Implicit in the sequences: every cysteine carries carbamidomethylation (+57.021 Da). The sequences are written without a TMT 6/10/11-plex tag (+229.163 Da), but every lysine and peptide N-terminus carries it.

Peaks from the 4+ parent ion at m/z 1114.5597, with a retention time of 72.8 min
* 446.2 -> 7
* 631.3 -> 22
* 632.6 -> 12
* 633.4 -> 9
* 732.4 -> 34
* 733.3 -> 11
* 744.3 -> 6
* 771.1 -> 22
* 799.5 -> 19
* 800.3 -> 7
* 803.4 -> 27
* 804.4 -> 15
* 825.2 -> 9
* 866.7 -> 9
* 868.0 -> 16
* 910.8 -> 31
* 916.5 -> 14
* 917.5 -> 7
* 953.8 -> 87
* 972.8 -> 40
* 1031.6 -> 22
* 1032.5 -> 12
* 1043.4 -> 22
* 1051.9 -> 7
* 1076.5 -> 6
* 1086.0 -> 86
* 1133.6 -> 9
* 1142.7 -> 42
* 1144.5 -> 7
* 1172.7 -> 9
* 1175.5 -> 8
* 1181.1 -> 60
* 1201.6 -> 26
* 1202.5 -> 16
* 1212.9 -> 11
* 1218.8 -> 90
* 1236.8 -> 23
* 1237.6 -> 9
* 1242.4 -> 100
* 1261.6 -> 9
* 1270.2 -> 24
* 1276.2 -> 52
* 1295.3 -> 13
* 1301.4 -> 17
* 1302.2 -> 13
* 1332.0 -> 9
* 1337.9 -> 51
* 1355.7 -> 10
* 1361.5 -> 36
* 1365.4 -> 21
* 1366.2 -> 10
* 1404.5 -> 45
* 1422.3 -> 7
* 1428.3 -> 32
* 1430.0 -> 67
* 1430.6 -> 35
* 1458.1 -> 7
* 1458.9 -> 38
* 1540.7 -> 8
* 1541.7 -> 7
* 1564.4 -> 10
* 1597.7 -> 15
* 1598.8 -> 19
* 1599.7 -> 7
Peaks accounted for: y4 446.2, y6 631.3, y7 732.4, y8 803.4, y9 916.5, y10 1031.6, y11 1144.5, y12 1201.6, y15 1540.7, y15++ 771.1, y16 1597.7, y16++ 799.5, b12++ 866.7, b16++ 1051.9, b19++ 1236.8, b20++ 1301.4, b20+++ 868.0, b21++ 1365.4, b21+++ 910.8, b22++ 1430.0, b22+++ 953.8, b23++ 1458.1, b23+++ 972.8, b28+++ 1142.7, b36+++ 1404.5, y24-H2O++ 1261.6, y7 isotope 733.3, y8 isotope 804.4, y9 isotope 917.5, y10 isotope 1032.5, y12 isotope 1202.5, y15 isotope 1541.7
Ranking:
* QEGPEHKPGPSEPSSVQLEEQEGPNQGLDLATGQAEAR [99%]
Modifications: only the fixed ones
Chemical formula: C182[13C]8H302N52[15N]2O69
Calculated monoisotopic mass: 4454.1992 Da
Backbone bonds with an ion: 16 of 37
Organism: Homo sapiens
Measured neutral mass: 4454.210 Da

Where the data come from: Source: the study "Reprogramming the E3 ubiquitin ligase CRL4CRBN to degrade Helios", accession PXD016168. Source organism: Homo sapiens. Recorded for this sample: run type: fraction series; strain: Jurkat; material: cells; health: T-cell acute lymphoblastic leukemia cell line; time: 4 hours; tmt channels: vehicle (DMSO) x3, ALV1 1 µM, ALV2 1 µM; fraction: 4. Protease used: trypsin. Fragmentation: CID; instrument: Orbitrap Fusion Lumos. Fragment masses are of low resolution, good to about 0.5 m/z.